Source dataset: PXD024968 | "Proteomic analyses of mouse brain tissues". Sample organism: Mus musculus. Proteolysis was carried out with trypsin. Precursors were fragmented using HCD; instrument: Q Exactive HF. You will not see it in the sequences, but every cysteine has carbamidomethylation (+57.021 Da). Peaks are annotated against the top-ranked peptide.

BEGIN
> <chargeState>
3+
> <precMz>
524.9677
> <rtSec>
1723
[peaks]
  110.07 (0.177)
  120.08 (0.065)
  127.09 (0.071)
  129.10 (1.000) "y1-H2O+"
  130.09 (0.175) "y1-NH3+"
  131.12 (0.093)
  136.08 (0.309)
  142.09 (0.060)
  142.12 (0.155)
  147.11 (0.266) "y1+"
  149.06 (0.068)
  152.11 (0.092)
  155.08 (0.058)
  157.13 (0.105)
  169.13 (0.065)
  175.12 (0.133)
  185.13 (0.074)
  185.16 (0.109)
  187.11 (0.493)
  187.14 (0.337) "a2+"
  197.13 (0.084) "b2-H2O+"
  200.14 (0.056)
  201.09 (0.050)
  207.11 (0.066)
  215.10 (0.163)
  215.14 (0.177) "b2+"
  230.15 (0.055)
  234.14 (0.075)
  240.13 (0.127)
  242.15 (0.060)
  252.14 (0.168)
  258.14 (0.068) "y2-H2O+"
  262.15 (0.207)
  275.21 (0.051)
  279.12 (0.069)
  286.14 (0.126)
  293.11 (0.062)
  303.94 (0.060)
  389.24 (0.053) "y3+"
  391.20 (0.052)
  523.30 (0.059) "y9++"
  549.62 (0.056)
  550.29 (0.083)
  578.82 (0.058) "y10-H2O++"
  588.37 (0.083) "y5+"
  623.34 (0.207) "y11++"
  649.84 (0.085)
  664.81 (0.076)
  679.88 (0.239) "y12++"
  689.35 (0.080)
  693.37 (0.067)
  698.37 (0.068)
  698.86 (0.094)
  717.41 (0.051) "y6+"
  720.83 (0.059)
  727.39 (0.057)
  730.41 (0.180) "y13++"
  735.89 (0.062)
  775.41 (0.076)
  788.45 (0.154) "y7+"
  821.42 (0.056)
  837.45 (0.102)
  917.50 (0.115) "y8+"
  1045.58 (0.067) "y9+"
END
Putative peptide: LTIAEKEAEAKLEK - very high
Formula: C69H121N17O24 | Theoretical neutral mass: 1571.8770 Da | Error: +2.7 ppm | Share of listed intensity explained: 42% | Protein match: Bifunctional glutamate/proline--tRNA ligase (Eprs1, Q8CGC7) | Protein's organism: Mus musculus | Observed mass: 1571.881 Da | Stretches of unproven order: A4-E5, A10-K11, L12-E13